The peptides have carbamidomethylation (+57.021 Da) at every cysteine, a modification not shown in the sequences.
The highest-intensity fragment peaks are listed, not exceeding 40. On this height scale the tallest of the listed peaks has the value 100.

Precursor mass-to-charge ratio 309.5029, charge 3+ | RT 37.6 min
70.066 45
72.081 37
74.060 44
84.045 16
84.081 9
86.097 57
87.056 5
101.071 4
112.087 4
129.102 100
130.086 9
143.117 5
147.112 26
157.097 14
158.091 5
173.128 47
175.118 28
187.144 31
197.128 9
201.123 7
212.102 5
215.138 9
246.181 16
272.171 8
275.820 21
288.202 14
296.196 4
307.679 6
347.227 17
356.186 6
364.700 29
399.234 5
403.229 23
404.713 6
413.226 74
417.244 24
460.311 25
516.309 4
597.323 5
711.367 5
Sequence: TPNWRPR
Certainty: 99%
Modified residues: none; Chemical formula: C41H63N15O10; Theoretical neutral mass: 925.4882 Da; Mass error: -1.5 ppm; Explained intensity: 36%; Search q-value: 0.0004; Neutral mass: 925.487 Da
Peak annotations: 70.07 [Imm-P], 74.06 [a1+], 87.06 [Imm-N], 112.09 [Imm-R-NH3], 158.09 [y1-NH3+], 175.12 [y1+], 272.17 [y2+], 275.82 [y6+++], 307.68 [y4++], 356.19 [y5-NH3++], 364.70 [y5++], 404.71 [y6-NH3++], 413.23 [y6++], 597.32 [y4-NH3+], 711.37 [y5-NH3+]

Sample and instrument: This sample is of Mus musculus origin. The sample: genotype: wild type. Proteolysis was carried out with trypsin. Spectra were recorded on Q Exactive Plus using HCD fragmentation.